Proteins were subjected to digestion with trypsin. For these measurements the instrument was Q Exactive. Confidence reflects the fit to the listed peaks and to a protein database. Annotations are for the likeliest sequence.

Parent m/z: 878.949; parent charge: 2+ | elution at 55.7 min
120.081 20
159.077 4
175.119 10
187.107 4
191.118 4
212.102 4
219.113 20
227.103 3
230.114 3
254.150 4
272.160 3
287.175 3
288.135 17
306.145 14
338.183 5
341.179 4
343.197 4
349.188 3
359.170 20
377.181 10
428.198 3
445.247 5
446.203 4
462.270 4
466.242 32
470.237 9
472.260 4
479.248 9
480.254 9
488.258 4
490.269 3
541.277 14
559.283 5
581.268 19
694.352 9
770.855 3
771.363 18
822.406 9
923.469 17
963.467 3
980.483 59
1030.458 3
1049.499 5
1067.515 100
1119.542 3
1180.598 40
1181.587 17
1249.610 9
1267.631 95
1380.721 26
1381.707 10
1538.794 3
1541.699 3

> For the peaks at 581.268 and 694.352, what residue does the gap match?
The gap is 113.084, which matches leucine or isoleucine (L/I), residue mass 113.084.

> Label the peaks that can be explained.
175.119: y1 +R; 338.183: y2 +Y; 466.242: y3 +Q; 581.268: y4 +D; 694.352: y5 +I; 822.406: y6 +Q; 923.469: y7 +T; 980.483: y8 +G; 1067.515: y9 +S; 1180.598: y10 +L; 1267.631: y11 +S; 1380.721: y12 +L; 1538.794: y14 +SA; 219.113: b2 +FA; 306.145: b3 +S; 377.181: b4 +A; 490.269: b5 +L; 963.467: y8-NH3; 1049.499: y9-H2O; 1249.610: y11-H2O; 288.135: b3-H2O; 359.170: b4-H2O; 472.260: b5-H2O; 559.283: b6-H2O; 191.118: a2; 349.188: a4; 462.270: a5; 159.077: int AS; 212.102: int TQ-H2O; 230.114: int TQ; 254.150: int SAL-H2O; 272.160: int SAL; 343.197: int TQI; 120.081: immonium F

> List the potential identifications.
FASALSLSGTQIDQYR (prob. 99%)

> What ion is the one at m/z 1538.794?
The annotation at m/z 1538.794 is y14, which stands for the last 14 residues (SALSLSGTQIDQYR), charge 1+.

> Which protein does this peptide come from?
Peptidase M48 domain-containing protein (BruAb1_0921, Q57DJ9), residues 220 to 235.

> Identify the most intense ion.
The peak at m/z 1067.515 comes from y9, that is, the last 9 residues (SGTQIDQYR), charge 1+.

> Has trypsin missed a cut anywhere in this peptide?
The peptide contains none.